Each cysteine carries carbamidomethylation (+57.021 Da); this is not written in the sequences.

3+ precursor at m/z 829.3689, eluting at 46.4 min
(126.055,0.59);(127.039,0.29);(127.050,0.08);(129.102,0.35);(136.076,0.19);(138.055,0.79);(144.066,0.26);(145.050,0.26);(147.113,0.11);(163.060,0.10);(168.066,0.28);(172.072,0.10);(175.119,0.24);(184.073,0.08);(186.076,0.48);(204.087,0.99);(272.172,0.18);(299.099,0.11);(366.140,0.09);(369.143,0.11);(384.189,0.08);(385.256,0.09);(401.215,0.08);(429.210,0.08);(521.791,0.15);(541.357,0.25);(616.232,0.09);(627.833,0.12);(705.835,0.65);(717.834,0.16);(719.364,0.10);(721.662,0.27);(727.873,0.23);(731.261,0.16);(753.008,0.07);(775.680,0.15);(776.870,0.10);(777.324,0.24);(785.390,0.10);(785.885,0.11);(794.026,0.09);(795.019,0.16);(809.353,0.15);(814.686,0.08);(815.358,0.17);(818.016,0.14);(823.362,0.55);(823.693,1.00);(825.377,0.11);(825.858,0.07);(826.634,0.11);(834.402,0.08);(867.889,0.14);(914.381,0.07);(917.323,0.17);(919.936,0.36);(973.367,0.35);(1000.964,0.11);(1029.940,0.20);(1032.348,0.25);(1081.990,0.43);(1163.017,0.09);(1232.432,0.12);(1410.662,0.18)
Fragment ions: nothing assigned
Peptide call: unidentified

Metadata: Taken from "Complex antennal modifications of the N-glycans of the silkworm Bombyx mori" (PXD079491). The sample was obtained from Bombyx mori. Sample conditions: extract: HILIC glycopeptide enrichment, trypsin in-solution digest. Protein cleavage by trypsin. Measured on Q Exactive HF (HCD).